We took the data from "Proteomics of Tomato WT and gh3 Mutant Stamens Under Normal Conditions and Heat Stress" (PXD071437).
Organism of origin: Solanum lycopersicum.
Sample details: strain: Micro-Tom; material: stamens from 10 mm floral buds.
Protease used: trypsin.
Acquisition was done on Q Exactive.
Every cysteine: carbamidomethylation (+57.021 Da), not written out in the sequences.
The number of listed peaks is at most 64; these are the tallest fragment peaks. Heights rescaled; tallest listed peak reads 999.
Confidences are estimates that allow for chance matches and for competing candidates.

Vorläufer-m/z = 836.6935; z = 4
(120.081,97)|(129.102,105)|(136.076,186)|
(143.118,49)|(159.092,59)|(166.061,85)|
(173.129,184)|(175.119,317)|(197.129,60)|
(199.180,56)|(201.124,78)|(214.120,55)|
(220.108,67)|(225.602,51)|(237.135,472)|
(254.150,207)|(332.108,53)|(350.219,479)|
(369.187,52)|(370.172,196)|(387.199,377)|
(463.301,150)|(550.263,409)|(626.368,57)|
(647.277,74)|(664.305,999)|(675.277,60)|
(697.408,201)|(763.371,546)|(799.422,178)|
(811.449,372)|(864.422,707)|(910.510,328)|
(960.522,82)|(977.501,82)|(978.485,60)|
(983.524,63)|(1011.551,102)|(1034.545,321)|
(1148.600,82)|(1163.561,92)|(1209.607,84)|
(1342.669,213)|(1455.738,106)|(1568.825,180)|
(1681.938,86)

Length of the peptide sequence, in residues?
29 residues in total.

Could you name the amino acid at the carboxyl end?
Arginine (R)

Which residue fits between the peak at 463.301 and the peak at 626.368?
A difference of 163.067 is observed; it matches tyrosine (Y), residue mass 163.063.

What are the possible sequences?
VHLIYANVTSEDILLKEELEGLTVNYPDR
Reliability: 0.99

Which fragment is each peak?
136.076 [immonium Y]; 173.129 [int. VT-CO]; 175.119 [y(1)+]; 201.124 [int. VT]; 214.120 [int. NV]; 237.135 [b(2)+]; 332.108 [int. SED]; 350.219 [b(3)+]; 369.187 [y(3)-H2O+]; 370.172 [y(3)-NH3+]; 387.199 [y(3)+]; 463.301 [b(4)+]; 550.263 [y(4)+]; 626.368 [b(5)+]; 647.277 [y(5)-NH3+]; 664.305 [y(5)+]; 697.408 [b(6)+]; 763.371 [y(6)+]; 811.449 [b(7)+]; 864.422 [y(7)+]; 910.510 [b(8)+]; 977.501 [y(8)+]; 1011.551 [b(9)+]; 1034.545 [y(9)+]; 1163.561 [y(10)+]; 1209.607 [b(11)-H2O+]; 1342.669 [b(12)+]; 1455.738 [b(13)+]; 1568.825 [b(14)+]; 1681.938 [b(15)+]